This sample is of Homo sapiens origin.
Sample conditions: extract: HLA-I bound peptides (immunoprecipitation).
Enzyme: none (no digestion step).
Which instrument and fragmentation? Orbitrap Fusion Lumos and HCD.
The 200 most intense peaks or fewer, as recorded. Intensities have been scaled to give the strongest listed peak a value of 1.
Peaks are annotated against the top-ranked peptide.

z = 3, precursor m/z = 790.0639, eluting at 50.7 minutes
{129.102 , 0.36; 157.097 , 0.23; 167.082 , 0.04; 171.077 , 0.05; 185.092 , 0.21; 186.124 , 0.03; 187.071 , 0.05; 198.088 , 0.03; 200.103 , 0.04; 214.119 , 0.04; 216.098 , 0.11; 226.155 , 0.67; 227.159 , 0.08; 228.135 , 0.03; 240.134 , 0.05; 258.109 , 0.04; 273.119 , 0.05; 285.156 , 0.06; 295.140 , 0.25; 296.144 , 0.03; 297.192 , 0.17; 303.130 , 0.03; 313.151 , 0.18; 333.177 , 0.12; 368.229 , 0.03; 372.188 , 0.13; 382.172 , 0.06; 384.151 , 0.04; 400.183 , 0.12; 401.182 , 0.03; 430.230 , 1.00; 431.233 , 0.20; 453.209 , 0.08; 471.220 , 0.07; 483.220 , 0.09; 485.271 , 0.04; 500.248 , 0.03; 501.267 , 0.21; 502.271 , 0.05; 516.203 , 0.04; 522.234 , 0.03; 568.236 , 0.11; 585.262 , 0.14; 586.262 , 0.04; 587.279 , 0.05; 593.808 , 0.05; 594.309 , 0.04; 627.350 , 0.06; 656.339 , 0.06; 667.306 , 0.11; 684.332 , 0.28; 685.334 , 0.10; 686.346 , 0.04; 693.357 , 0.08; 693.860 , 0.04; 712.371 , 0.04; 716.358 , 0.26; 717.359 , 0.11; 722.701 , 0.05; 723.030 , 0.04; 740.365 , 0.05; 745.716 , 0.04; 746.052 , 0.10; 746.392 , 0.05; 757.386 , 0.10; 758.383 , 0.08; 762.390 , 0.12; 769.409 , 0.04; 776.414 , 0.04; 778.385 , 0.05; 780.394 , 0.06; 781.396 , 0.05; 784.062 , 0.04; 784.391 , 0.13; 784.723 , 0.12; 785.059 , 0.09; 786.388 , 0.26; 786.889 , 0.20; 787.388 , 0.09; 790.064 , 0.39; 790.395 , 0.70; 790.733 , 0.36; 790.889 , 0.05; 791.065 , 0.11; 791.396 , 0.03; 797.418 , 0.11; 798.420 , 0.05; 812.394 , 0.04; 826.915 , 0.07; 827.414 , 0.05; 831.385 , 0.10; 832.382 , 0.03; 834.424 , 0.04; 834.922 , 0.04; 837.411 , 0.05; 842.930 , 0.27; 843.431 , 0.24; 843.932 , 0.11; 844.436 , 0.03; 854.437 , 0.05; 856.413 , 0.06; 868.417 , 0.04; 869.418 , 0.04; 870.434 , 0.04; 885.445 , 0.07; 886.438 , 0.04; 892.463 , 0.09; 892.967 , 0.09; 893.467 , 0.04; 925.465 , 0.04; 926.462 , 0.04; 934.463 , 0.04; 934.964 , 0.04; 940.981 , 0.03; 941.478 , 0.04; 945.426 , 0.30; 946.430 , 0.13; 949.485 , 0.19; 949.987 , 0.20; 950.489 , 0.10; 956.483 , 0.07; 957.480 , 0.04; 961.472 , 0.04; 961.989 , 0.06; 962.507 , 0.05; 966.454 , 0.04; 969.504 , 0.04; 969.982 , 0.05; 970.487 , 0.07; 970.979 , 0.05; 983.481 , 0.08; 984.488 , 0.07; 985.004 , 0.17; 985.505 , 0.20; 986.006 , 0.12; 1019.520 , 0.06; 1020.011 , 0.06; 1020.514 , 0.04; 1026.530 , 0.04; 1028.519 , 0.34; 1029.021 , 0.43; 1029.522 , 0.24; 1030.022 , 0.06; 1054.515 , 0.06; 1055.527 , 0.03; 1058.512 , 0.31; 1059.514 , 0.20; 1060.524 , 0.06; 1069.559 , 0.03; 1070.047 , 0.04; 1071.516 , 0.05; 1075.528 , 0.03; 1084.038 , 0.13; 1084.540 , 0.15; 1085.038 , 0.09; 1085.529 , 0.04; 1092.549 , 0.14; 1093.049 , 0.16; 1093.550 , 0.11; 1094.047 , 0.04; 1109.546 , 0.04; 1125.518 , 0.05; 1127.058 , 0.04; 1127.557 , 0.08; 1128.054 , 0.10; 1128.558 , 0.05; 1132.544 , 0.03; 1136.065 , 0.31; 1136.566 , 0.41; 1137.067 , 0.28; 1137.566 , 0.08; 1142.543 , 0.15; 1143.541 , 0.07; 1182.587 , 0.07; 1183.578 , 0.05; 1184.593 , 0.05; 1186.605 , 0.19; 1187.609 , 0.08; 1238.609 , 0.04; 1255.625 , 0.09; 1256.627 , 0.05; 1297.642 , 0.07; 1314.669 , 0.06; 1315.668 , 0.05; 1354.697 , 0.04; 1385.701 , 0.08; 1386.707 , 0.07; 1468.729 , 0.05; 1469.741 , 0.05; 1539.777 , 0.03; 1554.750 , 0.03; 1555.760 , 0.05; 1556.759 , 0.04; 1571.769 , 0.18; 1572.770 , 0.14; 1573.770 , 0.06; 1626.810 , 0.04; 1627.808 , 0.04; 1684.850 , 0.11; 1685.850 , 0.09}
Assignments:
y(3) +KAD 333.177
y(4) +P 430.230
y(5) +A 501.267
y(7) +SQ 716.358
y(8) +D 831.385
y(9) +N 945.426
y(10) +L 1058.512
y(11) +K 1186.605
y(11)^2 593.808
y(12) +Q 1314.669
y(13) +A 1385.701
y(13)^2 693.357
y(15) +GE 1571.769
y(15)^2 786.388
y(16) +L 1684.850
y(16)^2 842.930
y(17)^2 +V 892.463
y(18)^2 +N 949.485
y(19)^2 +A 985.004
y(20)^2 +S 1028.519
y(21)^2 +Q 1092.549
y(22)^2 +S 1136.065
b(2) +PS 185.092
b(3) +Q 313.151
b(4) +S 400.183
b(5) +A 471.220
b(6) +N 585.262
b(7) +V 684.332
b(8) +L 797.418
b(9) +G 854.437
b(10) +E 983.481
b(11) +A 1054.515
b(15)^2 769.409
b(16)^2 +D 826.915
b(17)^2 +S 870.434
b(18)^2 +Q 934.463
b(19)^2 +A 969.982
y(2)-H2O 187.071
y(12)-NH3 1297.642
y(15)-NH3 1554.750
y(16)-NH3^2 834.424
y(18)-NH3^2 940.981
y(20)-H2O^2 1019.520
y(21)-NH3^2 1084.038
y(22)-H2O^2 1127.058
y(22)-NH3^2 1127.557
b(2)-H2O 167.082
b(3)-H2O 295.140
b(4)-H2O 382.172
b(5)-H2O 453.209
b(6)-NH3 568.236
b(7)-NH3 667.306
b(8)-NH3 780.394
b(9)-NH3 837.411
b(10)-NH3 966.454
b(18)-H2O^2 925.465
b(19)-NH3^2 961.472
a(2) 157.097
a(3) 285.156
a(4) 372.188
a(7) 656.339
precursor-H2O^3 784.062
precursor-NH3^3 784.391
precursor^3 790.064
precursor^2 1184.593
NV-CO internal 186.124
SQ-H2O internal 198.088
AQ internal 200.103
NV internal 214.119
SQ internal 216.098
PK internal 226.155
LN internal 228.135
GEA internal 258.109
SAN internal 273.119
APK internal 297.192
SQS internal 303.130
APKA internal 368.229
QSAN internal 401.182
PK internal M+1 227.159
b(3)-H2O M+1 296.144
y(4) M+1 431.233
y(5) M+1 502.271
b(6) M+1 586.262
y(11)^2 M+1 594.309
b(7) M+1 685.334
y(13)^2 M+1 693.860
y(7) M+1 717.359
b(8)-NH3 M+1 781.396
precursor-NH3^3 M+1 784.723
precursor-NH3^3 M+2 785.059
y(15)^2 M+1 786.889
y(15)^2 M+2 787.388
precursor^3 M+1 790.395
precursor^3 M+2 790.733
precursor^3 M+3 791.065
b(8) M+1 798.420
b(16)^2 M+1 827.414
y(8) M+1 832.382
y(16)-NH3^2 M+1 834.922
y(16)^2 M+1 843.431
y(16)^2 M+2 843.932
y(16)^2 M+3 844.436
y(17)^2 M+1 892.967
y(17)^2 M+2 893.467
b(18)^2 M+1 934.964
y(18)-NH3^2 M+1 941.478
y(9) M+1 946.430
y(18)^2 M+1 949.987
y(18)^2 M+2 950.489
b(19)^2 M+1 970.487
b(10) M+1 984.488
y(19)^2 M+1 985.505
y(19)^2 M+2 986.006
y(20)^2 M+1 1029.021
y(20)^2 M+2 1029.522
y(20)^2 M+3 1030.022
b(11) M+1 1055.527
y(10) M+1 1059.514
y(10) M+2 1060.524
y(21)-NH3^2 M+1 1084.540
y(21)-NH3^2 M+2 1085.038
y(21)^2 M+1 1093.049
y(21)^2 M+2 1093.550
y(21)^2 M+3 1094.047
y(22)-NH3^2 M+1 1128.054
y(22)-NH3^2 M+2 1128.558
y(22)^2 M+1 1136.566
y(22)^2 M+2 1137.067
y(22)^2 M+3 1137.566
y(11) M+1 1187.609
y(12) M+1 1315.668
y(13) M+1 1386.707
y(15)-NH3 M+1 1555.760
y(15)-NH3 M+2 1556.759
y(15) M+1 1572.770
y(15) M+2 1573.770
y(16) M+1 1685.850
Suggested sequence: PSQSANVLGEAQKLNDSQAPKAD
Confidence: firm
Calculated monoisotopic mass: 2367.1666 Da
Precursor error: +1.4 ppm
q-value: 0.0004
Protein: Immunoglobulin G-binding protein A (spa, P38507)
Location: 72-94
Observed mass: 2367.170 Da
Order not shown by the fragments: K21-D23